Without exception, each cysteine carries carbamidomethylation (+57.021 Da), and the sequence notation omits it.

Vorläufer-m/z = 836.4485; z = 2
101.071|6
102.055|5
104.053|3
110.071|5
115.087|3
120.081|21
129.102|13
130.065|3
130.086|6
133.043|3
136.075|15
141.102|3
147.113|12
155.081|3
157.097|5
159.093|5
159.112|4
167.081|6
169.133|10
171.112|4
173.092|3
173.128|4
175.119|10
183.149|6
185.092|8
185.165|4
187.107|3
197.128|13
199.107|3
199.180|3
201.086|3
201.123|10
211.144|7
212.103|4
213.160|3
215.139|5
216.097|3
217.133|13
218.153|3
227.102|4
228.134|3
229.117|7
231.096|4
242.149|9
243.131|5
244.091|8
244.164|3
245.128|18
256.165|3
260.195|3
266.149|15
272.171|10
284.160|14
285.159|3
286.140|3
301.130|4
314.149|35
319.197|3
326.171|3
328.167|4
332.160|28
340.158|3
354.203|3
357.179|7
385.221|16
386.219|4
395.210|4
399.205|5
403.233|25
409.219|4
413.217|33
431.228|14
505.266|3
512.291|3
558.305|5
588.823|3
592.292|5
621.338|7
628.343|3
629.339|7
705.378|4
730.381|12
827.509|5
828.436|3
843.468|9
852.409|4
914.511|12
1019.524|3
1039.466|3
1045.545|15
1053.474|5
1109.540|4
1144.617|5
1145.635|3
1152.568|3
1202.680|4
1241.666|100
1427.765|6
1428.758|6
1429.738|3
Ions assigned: 104.053 = immonium M; 120.081 = immonium F; 155.081 = int TA-H2O; 157.097 = int PS-CO; 159.112 = int SV-CO; 167.081 = int PS-H2O; 169.133 = int VP-CO; 173.092 = int TA; 175.119 = y1; 185.092 = int PS; 187.107 = int SV; 197.128 = int VP; 212.103 = int NP; 215.139 = int LT; 217.133 = a2; 245.128 = b2; 266.149 = int PSV-H2O; 272.171 = y2; 284.160 = int PSV; 314.149 = b3-H2O; 328.167 = int PVM; 332.160 = b3; 386.219 = y3; 399.205 = int PVMA; 403.233 = a4; 413.217 = b4-H2O; 431.228 = b4; 512.291 = int PVMAL; 621.338 = y12++; 629.339 = y6; 705.378 = y14-H2O++; 730.381 = y7; 843.468 = y8; 914.511 = y9; 1045.545 = y10; 1144.617 = y11; 1241.666 = y12; 1427.765 = y14; 1428.758 = y14 isotope
Potential peptides:
1) FPSVPVMALTATANPR	0.99
PTMs: none | Chemical formula: C75H122N20O21S | Error: +0.6 ppm | Bond coverage: 12 of 15 | Source protein: RecQ-like DNA helicase BLM (BLM, P54132) | Residues: 821-836 | Species: Homo sapiens | Residues whose order the peaks leave open: F1-P2, A11-A13

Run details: Organism(s): Homo sapiens. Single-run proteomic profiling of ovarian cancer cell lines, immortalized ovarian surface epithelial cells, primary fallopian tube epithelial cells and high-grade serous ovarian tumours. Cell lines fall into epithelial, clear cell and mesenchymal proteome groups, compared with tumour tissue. Sample conditions: material: cell line; strain: TYKNUCP. Proteolysis: trypsin. The spectra were recorded with HCD fragmentation.